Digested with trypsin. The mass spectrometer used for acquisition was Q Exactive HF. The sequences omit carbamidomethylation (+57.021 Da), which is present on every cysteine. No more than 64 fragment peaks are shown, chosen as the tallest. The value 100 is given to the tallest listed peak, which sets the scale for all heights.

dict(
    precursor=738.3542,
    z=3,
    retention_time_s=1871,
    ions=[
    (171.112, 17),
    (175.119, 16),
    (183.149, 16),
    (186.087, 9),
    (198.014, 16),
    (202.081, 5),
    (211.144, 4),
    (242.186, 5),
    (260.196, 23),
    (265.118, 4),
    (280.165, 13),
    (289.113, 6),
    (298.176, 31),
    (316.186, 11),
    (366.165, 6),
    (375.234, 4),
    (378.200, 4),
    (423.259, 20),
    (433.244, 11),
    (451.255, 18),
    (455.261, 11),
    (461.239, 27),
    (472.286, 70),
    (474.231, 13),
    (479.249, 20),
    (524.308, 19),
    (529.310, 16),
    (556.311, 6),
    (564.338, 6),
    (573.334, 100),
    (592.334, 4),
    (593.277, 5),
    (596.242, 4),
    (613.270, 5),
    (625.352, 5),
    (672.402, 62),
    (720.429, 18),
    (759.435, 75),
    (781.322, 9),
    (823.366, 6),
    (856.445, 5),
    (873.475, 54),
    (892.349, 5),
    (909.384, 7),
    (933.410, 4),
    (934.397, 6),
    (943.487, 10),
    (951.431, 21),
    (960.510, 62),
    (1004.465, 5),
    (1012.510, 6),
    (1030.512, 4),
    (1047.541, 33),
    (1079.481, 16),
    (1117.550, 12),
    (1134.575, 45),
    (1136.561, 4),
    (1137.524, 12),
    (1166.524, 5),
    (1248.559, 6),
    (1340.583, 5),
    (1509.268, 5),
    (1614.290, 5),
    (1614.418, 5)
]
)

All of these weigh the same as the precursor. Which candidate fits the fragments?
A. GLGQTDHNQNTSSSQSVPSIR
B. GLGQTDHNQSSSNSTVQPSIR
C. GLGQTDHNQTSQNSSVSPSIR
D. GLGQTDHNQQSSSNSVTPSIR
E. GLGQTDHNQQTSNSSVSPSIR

Chosen: D (GLGQTDHNQQSSSNSVTPSIR). Ion matches (b and y): 11 for A, 6 for B, 7 for C, 16 for D and 9 for E.

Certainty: 99%
Ion assignments: 171.112 (b2), 175.119 (y1), 186.087 (internal GQ), 202.081 (internal SN), 280.165 (internal VTP-H2O), 289.113 (internal SSN), 298.176 (internal VTP), 375.234 (y3), 455.261 (y4-NH3), 472.286 (y4), 556.311 (y5-NH3), 573.334 (y5), 672.402 (y6), 759.435 (y7), 823.366 (b8), 856.445 (y8-NH3), 873.475 (y8), 933.410 (b9-H2O), 934.397 (b9-NH3), 943.487 (y9-NH3), 951.431 (b9), 960.510 (y9), 1030.512 (y10-NH3), 1047.541 (y10), 1079.481 (b10), 1117.550 (y11-NH3), 1134.575 (y11), 1166.524 (b11), 1340.583 (b13)